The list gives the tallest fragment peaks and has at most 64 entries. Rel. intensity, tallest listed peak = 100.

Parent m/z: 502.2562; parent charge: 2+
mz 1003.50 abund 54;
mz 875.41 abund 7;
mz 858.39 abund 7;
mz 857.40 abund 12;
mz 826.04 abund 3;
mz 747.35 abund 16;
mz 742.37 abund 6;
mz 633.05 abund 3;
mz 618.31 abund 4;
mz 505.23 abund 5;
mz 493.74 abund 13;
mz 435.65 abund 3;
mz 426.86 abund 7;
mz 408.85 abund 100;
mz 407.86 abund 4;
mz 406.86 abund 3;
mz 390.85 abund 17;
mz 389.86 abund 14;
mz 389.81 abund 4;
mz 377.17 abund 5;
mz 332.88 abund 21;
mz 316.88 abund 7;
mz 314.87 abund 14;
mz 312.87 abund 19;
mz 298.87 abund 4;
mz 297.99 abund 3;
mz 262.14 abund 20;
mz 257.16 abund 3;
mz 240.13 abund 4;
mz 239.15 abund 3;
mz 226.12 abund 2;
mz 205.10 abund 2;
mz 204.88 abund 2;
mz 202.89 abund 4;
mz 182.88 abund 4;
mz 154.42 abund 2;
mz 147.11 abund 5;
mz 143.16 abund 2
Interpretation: KQELQDDK
Est. probability: 99%
Modifications: none; Elemental formula: C41H70N12O17; Intensity explained: 40%
Fragment ions:
  1003.50 p
  262.14 y(2)
  747.35 y(6)
  493.74 p-NH3 2+
  857.40 b(7)
  858.39 y(7)-NH3
  875.41 y(7)
  742.37 b(6)
  377.17 y(3)
  505.23 y(4)
  147.11 y(1)
  618.31 y(5)
  240.13 b(2)-NH3
  239.15 b(2)-H2O
  257.16 b(2)

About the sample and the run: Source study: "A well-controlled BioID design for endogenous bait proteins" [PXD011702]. Sample source (organism): Homo sapiens. The sample: strain: HCT116; material: cells; treatment: doxorubicin and biotin; dose: doxorubicin 1 µM; biotin 50 µM; time: 24 h; medium: McCoy's 5A with dialyzed FBS; extract: streptavidin enrichment of biotinylated proteins. The protease used was trypsin. Recorded on Q Exactive. The software merged each recognised isotope cluster into one peak at charge 1.